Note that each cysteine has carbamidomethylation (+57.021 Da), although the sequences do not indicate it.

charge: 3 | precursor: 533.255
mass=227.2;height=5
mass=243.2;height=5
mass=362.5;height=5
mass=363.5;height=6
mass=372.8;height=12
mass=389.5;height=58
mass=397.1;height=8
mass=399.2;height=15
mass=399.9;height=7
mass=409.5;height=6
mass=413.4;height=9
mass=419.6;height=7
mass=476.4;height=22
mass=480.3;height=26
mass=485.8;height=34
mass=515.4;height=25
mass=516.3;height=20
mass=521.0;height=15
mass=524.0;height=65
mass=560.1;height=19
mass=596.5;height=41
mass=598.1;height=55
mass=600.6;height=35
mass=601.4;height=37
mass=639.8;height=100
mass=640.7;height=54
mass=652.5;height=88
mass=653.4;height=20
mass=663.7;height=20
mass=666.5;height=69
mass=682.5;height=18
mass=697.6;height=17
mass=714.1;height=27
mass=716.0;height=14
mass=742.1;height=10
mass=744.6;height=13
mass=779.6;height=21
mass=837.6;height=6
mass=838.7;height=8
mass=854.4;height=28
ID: no peptide assigned
Measured neutral mass: 1596.743 Da

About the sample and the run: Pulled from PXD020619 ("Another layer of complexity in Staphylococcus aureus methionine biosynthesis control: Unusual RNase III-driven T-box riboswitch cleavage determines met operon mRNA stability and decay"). The specimen is from Staphylococcus aureus subsp. aureus str. Newman. The sample: strain: Newman; material: cells; medium: chemically defined medium without methionine; treatment: methionine addition after methionine deprivation; dose: 10 mM methionine. Cleaved with trypsin. The fragment scans are low resolution (about ±0.5 m/z).